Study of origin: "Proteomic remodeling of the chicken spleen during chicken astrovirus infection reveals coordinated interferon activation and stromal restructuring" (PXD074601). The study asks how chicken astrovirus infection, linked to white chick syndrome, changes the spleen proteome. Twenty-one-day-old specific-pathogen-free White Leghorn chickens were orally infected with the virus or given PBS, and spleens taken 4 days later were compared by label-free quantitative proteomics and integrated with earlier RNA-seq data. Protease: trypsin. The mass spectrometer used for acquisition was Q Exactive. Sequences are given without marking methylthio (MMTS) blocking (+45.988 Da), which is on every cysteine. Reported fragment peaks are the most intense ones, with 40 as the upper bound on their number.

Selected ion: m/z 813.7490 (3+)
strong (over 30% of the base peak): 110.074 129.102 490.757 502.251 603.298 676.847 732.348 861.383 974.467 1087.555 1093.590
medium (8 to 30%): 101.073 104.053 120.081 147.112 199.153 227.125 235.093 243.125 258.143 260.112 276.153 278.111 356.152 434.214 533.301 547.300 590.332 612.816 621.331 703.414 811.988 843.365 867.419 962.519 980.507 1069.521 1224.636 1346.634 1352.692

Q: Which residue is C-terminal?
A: Lysine (K)

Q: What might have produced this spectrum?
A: ICKPLHELIMQLLEETPEEK (99%)

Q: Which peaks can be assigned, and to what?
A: imm. M = 104.053, imm. H = 110.074, y1-H2O = 129.102, y1 = 147.112, a2 = 235.093, y2-H2O = 258.143, y2 = 276.153, b7(2+) = 434.214, b8(2+) = 490.757, y4 = 502.251, b9(2+) = 547.300, PLHEL internal = 590.332, y5 = 603.298, b10(2+) = 612.816, b11(2+) = 676.847, PLHELI internal = 703.414, y6 = 732.348, y7-H2O = 843.365, y7 = 861.383, b7 = 867.419, y8 = 974.467, b8 = 980.507, y9 = 1087.555, b9 = 1093.590, b10 = 1224.636, y11 = 1346.634, b11 = 1352.692

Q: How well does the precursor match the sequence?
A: That is an error of -0.3 ppm, since the calculated m/z is 813.7493.

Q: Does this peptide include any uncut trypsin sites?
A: Zero missed sites.

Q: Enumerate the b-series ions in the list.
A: b7, b8, b9, b10 and b11.

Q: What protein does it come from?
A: Platelet-activating factor acetylhydrolase IB subunit alpha2 (PAFAH1B2, Q5ZMS2), residues 205 to 224.